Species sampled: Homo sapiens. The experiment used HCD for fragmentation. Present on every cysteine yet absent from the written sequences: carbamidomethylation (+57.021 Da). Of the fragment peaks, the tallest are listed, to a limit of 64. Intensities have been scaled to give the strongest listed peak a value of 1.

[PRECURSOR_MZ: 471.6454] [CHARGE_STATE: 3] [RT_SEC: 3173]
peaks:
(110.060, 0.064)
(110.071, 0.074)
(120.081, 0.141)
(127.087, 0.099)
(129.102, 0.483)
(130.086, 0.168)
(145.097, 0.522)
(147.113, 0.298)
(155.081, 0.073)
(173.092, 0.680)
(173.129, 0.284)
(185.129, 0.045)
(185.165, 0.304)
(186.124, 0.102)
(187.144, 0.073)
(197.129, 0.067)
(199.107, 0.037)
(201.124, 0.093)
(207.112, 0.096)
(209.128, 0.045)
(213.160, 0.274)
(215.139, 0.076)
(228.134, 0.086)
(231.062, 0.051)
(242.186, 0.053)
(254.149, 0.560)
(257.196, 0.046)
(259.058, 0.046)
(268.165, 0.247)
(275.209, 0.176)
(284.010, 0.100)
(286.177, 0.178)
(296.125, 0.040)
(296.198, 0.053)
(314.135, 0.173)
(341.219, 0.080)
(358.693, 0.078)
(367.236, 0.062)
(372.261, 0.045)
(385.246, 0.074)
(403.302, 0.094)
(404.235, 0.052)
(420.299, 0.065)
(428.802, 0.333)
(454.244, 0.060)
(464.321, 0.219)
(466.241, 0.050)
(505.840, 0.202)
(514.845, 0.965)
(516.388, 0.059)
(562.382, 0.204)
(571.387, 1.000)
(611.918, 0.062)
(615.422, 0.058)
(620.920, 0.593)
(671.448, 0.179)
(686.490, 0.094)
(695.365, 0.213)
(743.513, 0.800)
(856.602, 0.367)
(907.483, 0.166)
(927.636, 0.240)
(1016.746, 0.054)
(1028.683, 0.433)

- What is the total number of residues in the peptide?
  A total of 14 residues.

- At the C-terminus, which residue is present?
  Lysine, symbol K.

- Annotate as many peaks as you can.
  147.113  y1
275.209  y2
403.302  y3
516.388  y4
686.490  y6
743.513  y7
372.261  y7^2+
856.602  y8
428.802  y8^2+
927.636  y9
464.321  y9^2+
1028.683  y10
514.845  y10^2+
571.387  y11^2+
620.920  y12^2+
671.448  y13^2+
173.092  b2
385.246  b4
129.102  y1-18
130.086  y1-17
257.196  y2-18
505.840  y10-18^2+
562.382  y11-18^2+
611.918  y12-18^2+
155.081  b2-18
254.149  b3-18
367.236  b4-18
145.097  a2
173.129  int. TV-28
185.129  int. AL
185.165  int. VL-28
187.144  int. LT-28
197.129  int. LT-18
201.124  int. TV
213.160  int. VL
215.139  int. LT
228.134  int. LGG
242.186  int. LK
268.165  int. LTA-18
286.177  int. LTA
341.219  int. LGGI

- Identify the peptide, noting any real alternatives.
  ATVLTALGGILKKK
Estimated confidence: high, 99%

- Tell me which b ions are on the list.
  b2 and b4.

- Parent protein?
  Myoglobin (MB, P02144), residues 67 to 80.

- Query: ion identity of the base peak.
  Assignment for m/z 571.387: y11^2+, i.e. the last 11 residues (LTALGGILKKK), charge 2+.

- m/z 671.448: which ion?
  At m/z 671.448 the ion is y13^2+, which denotes the last 13 residues (TVLTALGGILKKK), charge 2+.